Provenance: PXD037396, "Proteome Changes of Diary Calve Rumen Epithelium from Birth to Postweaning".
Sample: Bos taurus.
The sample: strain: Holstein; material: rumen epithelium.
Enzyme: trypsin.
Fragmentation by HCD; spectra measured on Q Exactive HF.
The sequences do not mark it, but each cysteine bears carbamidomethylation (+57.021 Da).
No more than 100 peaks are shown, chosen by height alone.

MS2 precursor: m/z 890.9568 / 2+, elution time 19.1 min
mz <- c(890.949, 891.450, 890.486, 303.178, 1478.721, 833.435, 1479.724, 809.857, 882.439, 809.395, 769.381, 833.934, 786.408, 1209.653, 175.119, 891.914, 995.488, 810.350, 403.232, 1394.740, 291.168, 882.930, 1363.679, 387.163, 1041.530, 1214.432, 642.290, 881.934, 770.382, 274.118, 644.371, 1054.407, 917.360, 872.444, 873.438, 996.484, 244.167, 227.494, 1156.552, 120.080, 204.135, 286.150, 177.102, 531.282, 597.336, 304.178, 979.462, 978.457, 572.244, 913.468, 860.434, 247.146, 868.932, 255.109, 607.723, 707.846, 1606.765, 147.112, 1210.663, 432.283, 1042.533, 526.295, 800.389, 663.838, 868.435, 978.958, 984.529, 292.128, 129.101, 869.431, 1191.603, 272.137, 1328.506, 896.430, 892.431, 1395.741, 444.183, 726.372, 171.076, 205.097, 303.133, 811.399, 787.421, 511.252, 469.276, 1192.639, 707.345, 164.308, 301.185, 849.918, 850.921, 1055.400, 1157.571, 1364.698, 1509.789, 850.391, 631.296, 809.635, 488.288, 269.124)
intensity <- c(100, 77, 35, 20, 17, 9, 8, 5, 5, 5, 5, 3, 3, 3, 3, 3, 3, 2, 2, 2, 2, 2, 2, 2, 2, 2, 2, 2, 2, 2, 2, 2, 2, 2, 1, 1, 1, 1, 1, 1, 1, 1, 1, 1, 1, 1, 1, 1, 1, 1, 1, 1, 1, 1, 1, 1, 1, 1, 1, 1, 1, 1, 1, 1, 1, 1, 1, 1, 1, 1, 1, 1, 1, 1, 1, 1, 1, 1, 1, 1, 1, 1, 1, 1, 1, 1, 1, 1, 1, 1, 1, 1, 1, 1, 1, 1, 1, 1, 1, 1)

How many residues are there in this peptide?
Peptide length = 16 residues.

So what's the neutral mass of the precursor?
(m/z − 1.00728) × 2 = 1779.899 Da.

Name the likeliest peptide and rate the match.
DRDGQPQVVPVATDQR
Estimated probability: 99%

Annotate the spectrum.
890.949 precursor++, 891.450 precursor++ isotope, 303.178 y2, 1478.721 b14, 833.435 y15++, 1479.724 b14 isotope, 882.439 precursor-NH3++, 769.381 y7-NH3, 833.934 y15++ isotope, 786.408 y7, 1209.653 y11, 175.119 y1, 995.488 b9, 1394.740 y13, 1363.679 b13, 387.163 b3, 881.934 precursor-H2O++, 770.382 y7-NH3 isotope, 996.484 b9 isotope, 286.150 y2-NH3, 304.178 y2 isotope, 979.462 b9-NH3 isotope, 978.457 b9-NH3, 572.244 b5, 255.109 b2-NH3, 1606.765 b15, 1210.663 y11 isotope, 868.435 y8-NH3, 984.529 y9, 869.431 y8-NH3 isotope, 1191.603 b11, 272.137 b2, 896.430 b8, 1395.741 y13 isotope, 444.183 b4, 1192.639 y11-NH3, 1509.789 y14

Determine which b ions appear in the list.
b2, b3, b4, b5, b8, b9, b11, b13, b14 and b15.

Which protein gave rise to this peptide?
Tenascin XB (TNXB, A0AAA9RSG2), residues 1988 to 2003 (other genes whose proteins hold it: 1).

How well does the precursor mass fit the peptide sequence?
Expected m/z 890.9505; deviation +7.1 ppm.

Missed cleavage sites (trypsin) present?
1, namely after R2.